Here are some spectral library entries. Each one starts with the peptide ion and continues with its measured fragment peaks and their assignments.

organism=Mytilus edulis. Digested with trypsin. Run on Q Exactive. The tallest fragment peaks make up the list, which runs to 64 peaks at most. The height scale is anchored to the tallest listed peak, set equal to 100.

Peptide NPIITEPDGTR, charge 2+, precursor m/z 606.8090
	84.045 / 13% imm. E-H2O
	84.081 / 34%
	86.096 / 64% imm. L/I
	87.055 / 5% a1
	91.054 / 7%
	101.071 / 8%
	102.055 / 8% imm. E
	110.071 / 33%
	119.049 / 3%
	120.081 / 18%
	129.102 / 38%
	130.085 / 10%
	136.075 / 100%
	147.112 / 20%
	157.060 / 4%
	157.133 / 2%
	171.076 / 2%
	175.118 / 11% y1
	183.148 / 7%
	187.107 / 3%
	187.144 / 16%
	195.074 / 3% b2-NH3
	197.128 / 3%
	203.065 / 4%
	212.101 / 4% b2
	213.087 / 2%
	215.138 / 5%
	223.154 / 12%
	230.094 / 2%
	231.096 / 8%
	233.101 / 6%
	234.144 / 5%
	239.093 / 2%
	249.159 / 57%
	251.148 / 11%
	258.142 / 3%
	259.091 / 3%
	266.148 / 6%
	277.153 / 12%
	302.133 / 3%
	304.112 / 3%
	308.159 / 11% b3-NH3
	321.176 / 9%
	325.185 / 12% b3
	333.187 / 12% y3
	345.183 / 3%
	346.184 / 6%
	375.187 / 6%
	403.179 / 9%
	435.217 / 19%
	534.285 / 8%
	545.264 / 14% y5
	633.354 / 8%
	674.302 / 6% y6
	748.379 / 13% b7-NH3
	752.369 / 3%
	775.354 / 23% y7
	835.409 / 16%
	888.438 / 20% y8
	936.458 / 36%
	946.442 / 3%
	963.465 / 8%
	1001.521 / 5% y9
	1049.540 / 4%
Match probability: 90%